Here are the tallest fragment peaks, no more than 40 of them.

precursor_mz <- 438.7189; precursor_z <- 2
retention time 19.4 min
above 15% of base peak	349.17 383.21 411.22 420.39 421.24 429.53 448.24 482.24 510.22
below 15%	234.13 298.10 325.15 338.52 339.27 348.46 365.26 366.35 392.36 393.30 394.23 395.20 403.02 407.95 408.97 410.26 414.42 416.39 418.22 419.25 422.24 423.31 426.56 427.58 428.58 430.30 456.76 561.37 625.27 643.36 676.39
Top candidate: EADLVDSK [high]
Monoisotopic mass: 875.4236 Da; Error: -0.4 ppm; Backbone bonds with an ion: 5 of 7; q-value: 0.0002; Organism: Haloferax volcanii; Measured neutral mass: 875.423 Da; Order taken from the database: E1-A2, S7-K8
Fragment ions: 349.17 y3+; 510.22 b5-H2O+; 448.24 y4+; 429.53 prec-H2O++; 411.22 b4-H2O+; 234.13 y2+; 676.39 y6+; 561.37 y5+; 625.27 b6-H2O+; 643.36 b6+; 298.10 b3-H2O+

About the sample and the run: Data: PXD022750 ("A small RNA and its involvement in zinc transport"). The analysed material came from Haloferax volcanii. The sample: strain: H66; genotype: wild type; material: cells; extract: cytosolic fraction; medium: Hv-Ca medium with uracil; time: exponential phase (OD650 0.6-0.74). Cleavage enzyme: trypsin. Instrument used: LTQ Orbitrap Velos. Fragmentation used: CID. Fragment tolerance: 0.5 m/z.